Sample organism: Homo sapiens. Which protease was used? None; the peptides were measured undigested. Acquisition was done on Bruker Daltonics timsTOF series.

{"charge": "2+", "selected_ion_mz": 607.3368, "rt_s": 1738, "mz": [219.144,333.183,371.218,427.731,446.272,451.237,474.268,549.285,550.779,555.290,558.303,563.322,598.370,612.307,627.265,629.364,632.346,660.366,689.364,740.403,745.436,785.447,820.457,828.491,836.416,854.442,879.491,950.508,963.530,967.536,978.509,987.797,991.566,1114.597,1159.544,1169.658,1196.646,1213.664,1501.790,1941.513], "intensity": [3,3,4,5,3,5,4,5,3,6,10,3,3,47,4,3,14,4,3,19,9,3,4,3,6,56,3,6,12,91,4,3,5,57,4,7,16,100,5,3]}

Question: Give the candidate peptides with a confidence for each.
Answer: VFINKGKGFGF
Probability: 99%

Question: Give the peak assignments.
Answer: 219.144 (a2), 427.731 (y8 2+), 446.272 (a4), 474.268 (b4), 549.285 (y10-NH3 2+), 555.290 (y5), 612.307 (y6), 740.403 (y7), 854.442 (y8), 950.508 (y9-NH3), 967.536 (y9), 991.566 (b9), 1114.597 (y10), 1213.664 (p)

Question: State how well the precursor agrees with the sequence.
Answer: m/z (calc) = 607.3400; error = -5.3 ppm.

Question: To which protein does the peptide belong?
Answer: Splicing factor, proline- and glutamine-rich (SFPQ, P23246), residues 326 to 336.

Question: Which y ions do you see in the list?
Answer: y5, y6, y7, y8, y9 and y10.

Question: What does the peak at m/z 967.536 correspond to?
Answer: Ion: y9. m/z: 967.536. Corresponds to the last 9 residues (INKGKGFGF), charge 1+.